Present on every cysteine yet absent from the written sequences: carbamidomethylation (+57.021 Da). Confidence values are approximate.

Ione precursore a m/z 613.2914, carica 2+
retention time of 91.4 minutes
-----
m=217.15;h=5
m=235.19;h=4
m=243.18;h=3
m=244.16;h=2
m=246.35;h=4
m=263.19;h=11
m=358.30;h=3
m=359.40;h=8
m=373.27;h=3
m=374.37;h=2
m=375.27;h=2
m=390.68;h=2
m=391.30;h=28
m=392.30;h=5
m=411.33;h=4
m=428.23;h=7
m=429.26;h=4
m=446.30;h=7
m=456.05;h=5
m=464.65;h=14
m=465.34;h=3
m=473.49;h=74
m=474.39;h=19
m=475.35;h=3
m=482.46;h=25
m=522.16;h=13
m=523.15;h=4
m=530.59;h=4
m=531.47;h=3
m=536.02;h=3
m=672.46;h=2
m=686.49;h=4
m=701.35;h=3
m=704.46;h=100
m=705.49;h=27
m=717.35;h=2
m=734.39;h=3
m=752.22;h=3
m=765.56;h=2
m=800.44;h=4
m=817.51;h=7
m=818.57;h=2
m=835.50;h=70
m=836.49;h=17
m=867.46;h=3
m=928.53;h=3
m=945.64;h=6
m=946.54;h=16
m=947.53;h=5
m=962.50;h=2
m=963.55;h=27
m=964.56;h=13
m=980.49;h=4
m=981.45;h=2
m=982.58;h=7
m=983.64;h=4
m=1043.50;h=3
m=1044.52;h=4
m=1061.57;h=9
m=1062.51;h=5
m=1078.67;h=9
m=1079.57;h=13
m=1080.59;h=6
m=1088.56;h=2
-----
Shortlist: {"FDQMTEDLVK": "99%"}
Mods: none
Calculated monoisotopic mass: 1224.5696 Da
Mass error: -1.1 ppm
Backbone bonds with an ion: 8 of 9
Source protein: Chaperone protein DnaK (dnaK, Q6MNF8)
Protein positions: 297-306
Taxon: Bdellovibrio bacteriovorus
Observed mass: 1224.568 Da
What each peak is: a2 (235.19) | y2 (246.35) | b2 (263.19) | y3 (359.40) | b3-H2O (373.27) | b3 (391.30) | b3 13C (392.30) | y8-H2O(2+) (473.49) | y4 (474.39) | y4 13C (475.35) | y8(2+) (482.46) | b4 (522.16) | b4 13C (523.15) | y6-H2O (686.49) | y6 (704.46) | y6 13C (705.49) | b6-H2O (734.39) | y7-H2O (817.51) | y7 (835.50) | y7 13C (836.49) | b7 (867.46) | y8-H2O (945.64) | y8-NH3 (946.54) | y8-NH3 13C (947.53) | b8-H2O (962.50) | y8 (963.55) | y8 13C (964.56) | b8 (980.49) | b8 13C (981.45) | b9-H2O or y9-NH3 (1061.57) | y9 (1078.67) | b9 (1079.57) | b9 13C (1080.59)

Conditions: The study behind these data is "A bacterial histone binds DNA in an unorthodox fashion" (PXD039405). Recorded for this sample: organism: Bdellovibrio bacteriovorus; material: cells; extract: sucrose gradient top fraction (soluble cytosolic proteins); method: LTQ Orbitrap Velos, CID, 120 min stepped gradient. Protein cleavage by trypsin. Fragmentation type: CID. The fragment scans are low resolution (about ±0.5 m/z).